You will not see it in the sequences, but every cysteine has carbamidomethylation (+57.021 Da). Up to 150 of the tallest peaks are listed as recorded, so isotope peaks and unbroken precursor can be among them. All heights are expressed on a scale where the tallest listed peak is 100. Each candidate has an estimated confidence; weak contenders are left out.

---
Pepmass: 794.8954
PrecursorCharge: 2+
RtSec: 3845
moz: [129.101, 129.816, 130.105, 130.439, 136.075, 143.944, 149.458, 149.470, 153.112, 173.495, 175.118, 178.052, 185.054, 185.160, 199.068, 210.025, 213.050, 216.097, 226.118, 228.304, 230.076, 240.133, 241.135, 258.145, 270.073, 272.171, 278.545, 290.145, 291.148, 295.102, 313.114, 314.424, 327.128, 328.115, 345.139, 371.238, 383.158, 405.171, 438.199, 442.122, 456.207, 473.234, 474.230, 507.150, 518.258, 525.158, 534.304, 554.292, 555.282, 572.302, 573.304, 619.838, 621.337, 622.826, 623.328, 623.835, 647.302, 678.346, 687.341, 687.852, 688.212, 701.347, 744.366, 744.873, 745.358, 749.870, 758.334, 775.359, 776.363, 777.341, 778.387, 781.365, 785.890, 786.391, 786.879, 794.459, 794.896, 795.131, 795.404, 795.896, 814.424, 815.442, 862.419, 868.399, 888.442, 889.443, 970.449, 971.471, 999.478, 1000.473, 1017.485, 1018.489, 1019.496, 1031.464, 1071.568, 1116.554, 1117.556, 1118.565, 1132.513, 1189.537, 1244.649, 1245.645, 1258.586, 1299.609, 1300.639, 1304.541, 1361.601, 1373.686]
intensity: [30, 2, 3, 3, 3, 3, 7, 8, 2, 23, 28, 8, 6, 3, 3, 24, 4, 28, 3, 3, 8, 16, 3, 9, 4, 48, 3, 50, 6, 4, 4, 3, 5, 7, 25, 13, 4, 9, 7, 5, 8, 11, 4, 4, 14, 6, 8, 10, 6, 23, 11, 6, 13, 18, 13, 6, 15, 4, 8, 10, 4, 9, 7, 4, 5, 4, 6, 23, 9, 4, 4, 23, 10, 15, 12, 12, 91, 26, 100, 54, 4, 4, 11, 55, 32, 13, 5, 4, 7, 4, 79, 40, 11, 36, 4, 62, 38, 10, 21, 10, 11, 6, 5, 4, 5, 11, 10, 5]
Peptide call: TNEKVELQELN[Deamidated]DR [confident]
Mods: deamidation on N11
Formula: C65H109N19O27
Monoisotopic mass: 1587.7740 Da
Error: +1.4 ppm
Precursor neutral mass: 1587.776 Da
Fragment matches: 175.118 y1; 290.145 y2; 405.171 y3; 518.258 y4; 647.302 y5; 775.359 y6; 888.442 y7; 1017.485 y8; 1116.554 y9; 1244.649 y10; 622.826 y10²⁺; 1373.686 y11; 687.341 y11²⁺; 744.366 y12²⁺; 216.097 b2; 345.139 b3; 473.234 b4; 572.302 b5; 701.347 b6; 814.424 b7; 758.334 y6-NH3; 999.478 y8-H2O; 678.346 y11-H2O²⁺; 199.068 b2-NH3; 327.128 b3-H2O; 328.115 b3-NH3; 456.207 b4-NH3; 554.292 b5-H2O; 555.282 b5-NH3; 785.890 parent-H2O²⁺; 786.391 parent-NH3²⁺; 794.896 parent²⁺; 240.133 internal-EK-H2O; 258.145 internal-EK; 241.135 internal-EK-H2O M+1; 291.148 y2 M+1; 573.304 b5 M+1; 623.328 y10²⁺ M+1; 623.835 y10²⁺ M+2; 744.873 y12²⁺ M+1; 776.363 y6 M+1; 795.404 parent²⁺ M+1; 889.443 y7 M+1; 1000.473 y8-H2O M+1; 1018.489 y8 M+1; 1019.496 y8 M+2; 1117.556 y9 M+1; 1118.565 y9 M+2; 1245.645 y10 M+1

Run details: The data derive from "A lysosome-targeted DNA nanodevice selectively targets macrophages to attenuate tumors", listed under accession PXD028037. The sample was sourced from Mus musculus. Peptides were generated by digestion with trypsin. Fragmentation: HCD; instrument: Orbitrap Fusion Lumos.